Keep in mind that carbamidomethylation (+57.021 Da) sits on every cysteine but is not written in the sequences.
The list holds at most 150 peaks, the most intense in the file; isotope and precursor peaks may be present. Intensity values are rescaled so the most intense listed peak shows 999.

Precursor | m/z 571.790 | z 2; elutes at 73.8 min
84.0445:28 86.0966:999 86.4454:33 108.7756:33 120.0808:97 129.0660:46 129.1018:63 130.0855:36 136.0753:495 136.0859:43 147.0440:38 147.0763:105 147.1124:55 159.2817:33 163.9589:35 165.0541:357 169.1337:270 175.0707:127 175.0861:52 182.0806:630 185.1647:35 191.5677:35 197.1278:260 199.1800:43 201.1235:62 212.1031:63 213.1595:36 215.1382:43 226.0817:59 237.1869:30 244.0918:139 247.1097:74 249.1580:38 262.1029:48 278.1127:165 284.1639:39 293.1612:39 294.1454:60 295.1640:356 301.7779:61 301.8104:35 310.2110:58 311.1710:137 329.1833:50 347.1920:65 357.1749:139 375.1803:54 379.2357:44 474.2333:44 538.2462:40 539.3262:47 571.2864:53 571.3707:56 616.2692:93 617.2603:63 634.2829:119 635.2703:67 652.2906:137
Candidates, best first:
1. SSSIYNPVIY (0.99)
Mods: none; Molecular formula: C53H79N11O17; Share of listed intensity explained: 69%; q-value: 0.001; Species: Mus musculus; Measured neutral mass: 1141.565 Da
What each peak is: 86.0966 (Imm-L/I); 136.0753 (Imm-Y); 147.0763 (a2+); 169.1337 (internal PV-CO); 175.0707 (b2+); 182.0806 (y1+); 185.1647 (internal VI-CO); 197.1278 (internal PV); 201.1235 (internal SI); 212.1031 (internal NP); 213.1595 (internal VI); 244.0918 (b3-H2O+); 262.1029 (b3+); 278.1127 (internal YN); 295.1640 (y2+); 310.2110 (internal PVI); 311.1710 (internal NPV); 357.1749 (b4-H2O+); 474.2333 (internal YNPV); 538.2462 (b5+); 634.2829 (b6-H2O+); 635.2703 (b6-NH3+); 652.2906 (b6+)

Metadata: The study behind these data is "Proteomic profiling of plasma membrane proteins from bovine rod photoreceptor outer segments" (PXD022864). The study's record names Bos taurus and Mus musculus. The sample: material: retina serial section; section number: 2. Digest: trypsin. Tandem mass spectra were obtained on Q Exactive HF by means of HCD fragmentation.